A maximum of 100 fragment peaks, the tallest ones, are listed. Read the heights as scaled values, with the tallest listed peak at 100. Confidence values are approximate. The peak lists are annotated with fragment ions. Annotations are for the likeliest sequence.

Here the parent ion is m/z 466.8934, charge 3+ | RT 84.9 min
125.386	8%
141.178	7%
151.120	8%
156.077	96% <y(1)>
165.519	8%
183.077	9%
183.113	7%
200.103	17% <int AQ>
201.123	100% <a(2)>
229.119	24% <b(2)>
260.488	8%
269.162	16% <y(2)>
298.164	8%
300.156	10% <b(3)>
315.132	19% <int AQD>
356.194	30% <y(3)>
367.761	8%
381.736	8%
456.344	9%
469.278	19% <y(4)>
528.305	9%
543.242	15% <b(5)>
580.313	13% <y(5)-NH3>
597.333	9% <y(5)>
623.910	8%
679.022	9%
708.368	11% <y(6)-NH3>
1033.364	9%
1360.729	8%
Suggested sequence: DLAQDMQQISLH (high)
Modified residues: none
Molecular formula: C58H95N17O21S
Share of listed intensity explained: 74%
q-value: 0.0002
From protein: Bifunctional UDP-N-acetylglucosamine transferase and deubiquitinase ALG13 (LOC113500182, A0A7E5W7U2)
Protein positions: 657-668
Measured neutral mass: 1397.658 Da

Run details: Sample organism: Trichoplusia ni. Sample conditions: strain: High Five cells; material: purified recombinant human UBR4/KCMF1/CALM1 complex with copurified insect proteins; extract: HisTrap affinity and size-exclusion purification. The proteins were cleaved with Asp-N. The fragmentation method was HCD, and the measurements were made on Orbitrap Exploris 480.